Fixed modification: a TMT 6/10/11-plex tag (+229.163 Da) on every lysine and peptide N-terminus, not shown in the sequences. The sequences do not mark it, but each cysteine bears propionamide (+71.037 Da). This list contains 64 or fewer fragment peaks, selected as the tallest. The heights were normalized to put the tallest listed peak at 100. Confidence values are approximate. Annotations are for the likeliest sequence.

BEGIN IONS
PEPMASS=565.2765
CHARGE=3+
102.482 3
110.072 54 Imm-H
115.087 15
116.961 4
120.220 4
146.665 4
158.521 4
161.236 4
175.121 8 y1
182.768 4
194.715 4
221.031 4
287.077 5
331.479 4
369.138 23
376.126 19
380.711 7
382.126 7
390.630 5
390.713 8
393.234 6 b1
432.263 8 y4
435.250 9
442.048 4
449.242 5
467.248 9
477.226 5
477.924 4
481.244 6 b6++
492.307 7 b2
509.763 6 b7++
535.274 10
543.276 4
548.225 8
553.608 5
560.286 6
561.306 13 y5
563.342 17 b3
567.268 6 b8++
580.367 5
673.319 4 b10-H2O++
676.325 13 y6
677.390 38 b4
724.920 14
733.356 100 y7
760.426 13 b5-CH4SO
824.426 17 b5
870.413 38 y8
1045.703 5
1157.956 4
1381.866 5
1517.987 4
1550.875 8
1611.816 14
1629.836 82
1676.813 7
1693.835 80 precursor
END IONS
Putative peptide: YVANM[Oxidation]HGDETVGR
ID confidence: 99%
Elemental formula: C68[13C]4H113N20[15N]O24S | Precursor error: -0.9 ppm | Bonds covered: 10 of 12 | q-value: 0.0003 | From protein: Carboxypeptidase M (Cpm, Q80V42) | Protein's organism: Mus musculus | Order not fixed by the main ion series: T10-G12

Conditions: organism=Mus musculus. Sample details: material: brain myelin; mixed conditions: wild type and FA2H knockout at 6, 13 and 17 months. Protease: trypsin. The data come from LTQ Orbitrap Velos. These are deconvoluted peaks, so an ion of higher charge, the precursor included, can appear at its 1+ m/z.